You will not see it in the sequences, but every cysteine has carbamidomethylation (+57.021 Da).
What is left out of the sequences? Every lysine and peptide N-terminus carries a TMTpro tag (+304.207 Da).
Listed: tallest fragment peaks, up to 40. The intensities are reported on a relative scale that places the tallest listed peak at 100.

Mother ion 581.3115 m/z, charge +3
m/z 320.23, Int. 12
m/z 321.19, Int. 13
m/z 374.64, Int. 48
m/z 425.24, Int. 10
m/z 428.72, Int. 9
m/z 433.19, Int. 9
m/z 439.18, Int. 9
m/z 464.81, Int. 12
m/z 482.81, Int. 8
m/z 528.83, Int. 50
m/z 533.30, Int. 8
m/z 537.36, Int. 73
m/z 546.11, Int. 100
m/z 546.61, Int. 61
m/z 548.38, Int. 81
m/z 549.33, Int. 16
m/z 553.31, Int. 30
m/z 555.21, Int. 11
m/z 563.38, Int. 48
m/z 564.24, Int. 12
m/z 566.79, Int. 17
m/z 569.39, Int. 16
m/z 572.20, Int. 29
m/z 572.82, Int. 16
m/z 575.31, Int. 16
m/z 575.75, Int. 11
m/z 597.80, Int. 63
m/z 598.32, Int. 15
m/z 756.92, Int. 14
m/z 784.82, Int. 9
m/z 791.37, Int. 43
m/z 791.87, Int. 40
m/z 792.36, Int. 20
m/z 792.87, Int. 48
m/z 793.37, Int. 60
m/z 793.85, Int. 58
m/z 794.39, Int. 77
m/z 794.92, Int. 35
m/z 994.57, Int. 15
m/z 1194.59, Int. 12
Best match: GRDDESTEPK, 99%
Precursor error: -0.7 ppm; Intensity explained: 24%; Cleavages seen: 6 of 9; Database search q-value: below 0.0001; Source protein: DUF3068 domain-containing protein (KY5_2489, A0A291Q7P8); Position in protein: 319-328; Species: Streptomyces formicae; Order taken from the database: G1-D3, P9-K10
Matched peaks: 548.38 y2 +PK | 994.57 y6 | 555.21 y7++ +D | 374.64 b4++ | 439.18 b5++ +E | 482.81 b6++ +S | 533.30 b7++ +T | 1194.59 b8 +E | 597.80 b8++ | 433.19 y5++ or y1-H2O | 575.31 precursor-H2O+++ | 549.33 y2 M+1

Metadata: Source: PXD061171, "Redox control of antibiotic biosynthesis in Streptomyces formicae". The biological source of the sample is Streptomyces formicae. Sample details: material: whole-cell biomass; medium: SFM agar; time: 5 days growth. The peptides result from digestion with trypsin. The instrument was Orbitrap Eclipse, and the fragmentation method was CID. The fragment scans are low resolution (about ±0.5 m/z).